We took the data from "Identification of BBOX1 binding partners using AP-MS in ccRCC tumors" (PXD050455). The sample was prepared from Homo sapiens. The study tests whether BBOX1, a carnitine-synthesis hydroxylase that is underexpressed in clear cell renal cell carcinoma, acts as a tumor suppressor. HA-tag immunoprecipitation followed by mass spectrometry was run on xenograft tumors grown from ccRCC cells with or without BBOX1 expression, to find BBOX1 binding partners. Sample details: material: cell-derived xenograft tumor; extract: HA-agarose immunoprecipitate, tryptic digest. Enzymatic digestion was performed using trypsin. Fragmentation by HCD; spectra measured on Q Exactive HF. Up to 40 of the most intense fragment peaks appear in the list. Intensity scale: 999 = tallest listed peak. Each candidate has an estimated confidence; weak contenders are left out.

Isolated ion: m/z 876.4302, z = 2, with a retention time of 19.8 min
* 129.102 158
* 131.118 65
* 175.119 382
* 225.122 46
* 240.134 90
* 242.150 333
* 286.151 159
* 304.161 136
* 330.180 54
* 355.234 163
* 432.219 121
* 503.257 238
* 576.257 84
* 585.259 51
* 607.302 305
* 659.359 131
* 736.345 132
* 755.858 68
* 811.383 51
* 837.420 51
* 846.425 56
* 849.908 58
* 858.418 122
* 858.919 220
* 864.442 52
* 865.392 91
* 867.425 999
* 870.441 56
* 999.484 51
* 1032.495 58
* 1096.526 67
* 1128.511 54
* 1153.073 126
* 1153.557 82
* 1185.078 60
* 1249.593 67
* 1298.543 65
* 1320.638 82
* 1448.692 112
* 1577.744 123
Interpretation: IQLVEEELDRAQER with an aluminium ion in place of three protons (+23.958 Da); the site is not settled
Posterior probability: 90%
Other possibilities: n/a
Observed mass: 1750.846 Da
Assigned peaks: 175.119 -> y(1) | 225.122 -> b(2)-NH3 | 242.150 -> b(2) | 286.151 -> y(2)-H2O | 304.161 -> y(2) | 355.234 -> b(3) | 432.219 -> y(3) | 503.257 -> y(4) | 607.302 -> b(5) | 659.359 -> y(5) | 736.345 -> b(6) | 755.858 -> y(12) 2+ | 865.392 -> b(7) | 867.425 -> precursor-H2O 2+ | 870.441 -> y(7)-NH3 | 999.484 -> y(8)-NH3 | 1249.593 -> b(10) | 1298.543 -> y(10) | 1320.638 -> b(11) | 1448.692 -> b(12) | 1577.744 -> b(13)